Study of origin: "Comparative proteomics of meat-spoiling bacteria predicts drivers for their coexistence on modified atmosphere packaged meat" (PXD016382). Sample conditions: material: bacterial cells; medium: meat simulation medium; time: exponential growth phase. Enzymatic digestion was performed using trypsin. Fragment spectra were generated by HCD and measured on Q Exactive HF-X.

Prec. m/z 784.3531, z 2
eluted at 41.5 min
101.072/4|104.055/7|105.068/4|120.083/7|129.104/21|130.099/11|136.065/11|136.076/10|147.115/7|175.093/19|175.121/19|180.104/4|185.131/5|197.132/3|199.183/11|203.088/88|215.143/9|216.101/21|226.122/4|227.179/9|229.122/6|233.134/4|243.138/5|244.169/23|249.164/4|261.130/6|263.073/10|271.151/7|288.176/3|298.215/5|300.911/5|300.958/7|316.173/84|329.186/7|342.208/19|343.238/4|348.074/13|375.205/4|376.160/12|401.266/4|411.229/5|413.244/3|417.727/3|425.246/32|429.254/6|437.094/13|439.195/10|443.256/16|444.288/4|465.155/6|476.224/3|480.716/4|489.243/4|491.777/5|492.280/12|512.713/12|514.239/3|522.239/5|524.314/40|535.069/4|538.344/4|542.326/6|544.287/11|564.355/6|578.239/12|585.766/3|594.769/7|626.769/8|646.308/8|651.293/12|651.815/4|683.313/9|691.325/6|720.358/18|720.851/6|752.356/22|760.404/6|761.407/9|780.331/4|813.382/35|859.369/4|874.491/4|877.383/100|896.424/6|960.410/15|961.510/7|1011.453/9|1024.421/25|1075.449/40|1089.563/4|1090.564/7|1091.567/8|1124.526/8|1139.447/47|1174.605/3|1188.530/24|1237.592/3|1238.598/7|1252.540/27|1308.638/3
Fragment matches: [(104.055, "Imm-M"), (175.093, "a(2)"), (175.121, "y(1)"), (185.131, "internal-AI"), (199.183, "internal-IL-28"), (203.088, "b(2)"), (227.179, "internal-IL"), (229.122, "internal-LD"), (263.073, "internal-DM[Oxidation]"), (288.176, "a(3)"), (298.215, "internal-AIL"), (316.173, "b(3)"), (342.208, "internal-ILD"), (375.205, "y(3)"), (376.160, "internal-LDM[Oxidation]"), (401.266, "a(4)"), (413.244, "internal-AILD"), (429.254, "b(4)"), (439.195, "y(7)^2+"), (480.716, "y(8)-64^2+"), (489.243, "internal-ILDM[Oxidation]"), (512.713, "y(8)^2+"), (522.239, "y(4)"), (544.287, "b(5)"), (594.769, "y(10)-64^2+"), (626.769, "y(10)^2+"), (683.313, "y(11)^2+"), (691.325, "b(6)"), (752.356, "prec-64^2+"), (780.331, "y(6)"), (813.382, "y(7)-64"), (859.369, "y(7)-18"), (877.383, "y(7)"), (1024.421, "y(8)"), (1075.449, "y(9)-64"), (1139.447, "y(9)"), (1188.530, "y(10)-64"), (1252.540, "y(10)")]
Peptide matches: {"MAILDM[Oxidation]PEEM[Oxidation]AER": 0.99}
PTMs: oxidation on M6 and oxidation on M10
Mass error: +12.0 ppm
Intensity explained: 58%
Protein match: Fe-S cluster assembly ATPase SufC (sufC, A0A2R8A2W2)
Species: Carnobacterium divergens
Precursor neutral mass: 1566.692 Da
Order taken from the database: M1-A2, A11-E12
Further peaks fit a co-eluting peptide: SQLM[Oxidation]ESITNEQLR, 2+, precursor 782.90. Ions: b(2) 216.101, b(3) 329.186, b(4) 476.224, y(6) 760.404, y(9) 1089.563